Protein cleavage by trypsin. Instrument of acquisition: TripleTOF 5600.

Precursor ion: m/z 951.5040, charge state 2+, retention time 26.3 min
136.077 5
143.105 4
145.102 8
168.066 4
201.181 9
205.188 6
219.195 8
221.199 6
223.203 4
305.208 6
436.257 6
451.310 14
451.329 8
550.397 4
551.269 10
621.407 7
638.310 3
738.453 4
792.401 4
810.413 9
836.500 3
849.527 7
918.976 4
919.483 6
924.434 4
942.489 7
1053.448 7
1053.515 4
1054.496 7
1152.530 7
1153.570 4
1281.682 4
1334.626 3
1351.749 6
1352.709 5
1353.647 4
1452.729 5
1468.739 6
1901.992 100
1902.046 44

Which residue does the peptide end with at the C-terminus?
Lysine (K).

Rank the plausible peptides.
[iTRAQ8plex]-MDSTANEVEAVK[iTRAQ8plex]
Posterior probability: 99%
Also possible: n/a

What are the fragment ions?
1901.99 is parent; 451.31 is y1; 551.27 is b2; 810.41 is b5; 849.53 is y5; 942.49 is parent-H2O++; 1152.53 is b8; 436.26 is b1; 1351.75 is y10; 924.43 is b6; 792.40 is b5-H2O; 550.40 is y2; 1334.63 is b10-H2O; 638.31 is b3

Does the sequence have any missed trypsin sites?
Zero.